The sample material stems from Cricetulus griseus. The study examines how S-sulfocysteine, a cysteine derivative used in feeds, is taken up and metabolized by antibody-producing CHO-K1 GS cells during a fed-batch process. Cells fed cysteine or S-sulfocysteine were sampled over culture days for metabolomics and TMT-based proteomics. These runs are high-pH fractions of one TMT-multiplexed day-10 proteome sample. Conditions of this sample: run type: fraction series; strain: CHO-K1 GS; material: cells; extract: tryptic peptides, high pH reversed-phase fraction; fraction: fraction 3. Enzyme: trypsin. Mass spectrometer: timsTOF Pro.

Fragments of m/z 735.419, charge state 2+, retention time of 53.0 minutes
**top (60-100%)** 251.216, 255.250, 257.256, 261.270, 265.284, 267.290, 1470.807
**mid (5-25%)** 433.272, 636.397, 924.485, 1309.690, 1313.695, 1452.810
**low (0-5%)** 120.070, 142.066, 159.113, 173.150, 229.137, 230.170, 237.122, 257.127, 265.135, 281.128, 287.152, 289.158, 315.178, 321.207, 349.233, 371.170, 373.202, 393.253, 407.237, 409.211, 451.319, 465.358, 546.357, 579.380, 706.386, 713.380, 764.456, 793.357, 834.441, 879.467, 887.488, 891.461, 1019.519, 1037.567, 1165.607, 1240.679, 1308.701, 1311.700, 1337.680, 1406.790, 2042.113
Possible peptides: {"[TMTpro]-QIC[Carbamidomethyl]QGQK[TMTpro]": 0.90}
Elemental formula: C50[13C]14H110N14[15N]4O18S
Calculated monoisotopic mass: 1468.8317 Da
Intensity explained: 6%
Cleavages seen: 6 of 6
Protein: All-trans retinoic acid-induced differentiation factor (Atraid, A0A8C2MMN9)
Location: 147-153
Stretches of unproven order: none
Explained peaks:
451.32  y1
579.38  y2
636.40  y3
764.46  y4
924.49  y5
1037.57  y6
433.27  b1
546.36  b2
706.39  b3
834.44  b4
891.46  b5
1019.52  b6